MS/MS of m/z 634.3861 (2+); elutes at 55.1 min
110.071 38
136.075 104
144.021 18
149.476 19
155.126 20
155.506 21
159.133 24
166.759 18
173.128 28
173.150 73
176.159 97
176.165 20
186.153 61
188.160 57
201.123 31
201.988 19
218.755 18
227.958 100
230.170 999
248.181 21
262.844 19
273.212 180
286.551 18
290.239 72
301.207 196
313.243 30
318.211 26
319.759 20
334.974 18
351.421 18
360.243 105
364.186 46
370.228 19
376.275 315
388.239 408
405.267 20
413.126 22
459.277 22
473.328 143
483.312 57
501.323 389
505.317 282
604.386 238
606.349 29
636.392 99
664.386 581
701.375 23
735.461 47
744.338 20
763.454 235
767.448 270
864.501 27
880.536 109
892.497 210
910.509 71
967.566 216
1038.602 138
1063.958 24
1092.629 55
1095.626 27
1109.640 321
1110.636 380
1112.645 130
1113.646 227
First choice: (+229.16)-ASLYVEK(+229.16)
Confidence: 99%
Not ruled out: none in contention
Precursor error: -1.0 ppm
Share of listed intensity explained: 69%
Bonds covered: 6 of 6
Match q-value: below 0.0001
Protein: Eukaryotic translation initiation factor 3 subunit A (eIF3a, Q9VN25)
Organism: Drosophila melanogaster
Peak annotations: 136.075 = imm Y; 173.128 = internal-SL-CO; 201.123 = internal-SL; 230.170 = cleaved tag; 273.212 = a1; 301.207 = b1; 360.243 = a2; 364.186 = internal-SLY; 370.228 = b2-H2O; 376.275 = y1; 388.239 = b2; 473.328 = a3; 483.312 = b3-H2O; 501.323 = b3; 505.317 = y2; 604.386 = y3; 636.392 = a4; 664.386 = b4; 735.461 = a5; 763.454 = b5; 767.448 = y4; 864.501 = a6; 880.536 = y5; 892.497 = b6; 967.566 = y6

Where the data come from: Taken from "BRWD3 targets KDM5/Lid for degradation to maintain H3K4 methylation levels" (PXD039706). Derived from Drosophila melanogaster. Sample conditions: material: embryos; time: 18-24 h after egg laying; extract: anti-HA immunoprecipitation; mixed conditions: BRWD3-HA IP and Oregon-R control IP, 3 replicates each. Protease for the digest: trypsin. Fragment spectra were generated by HCD and measured on Orbitrap Fusion.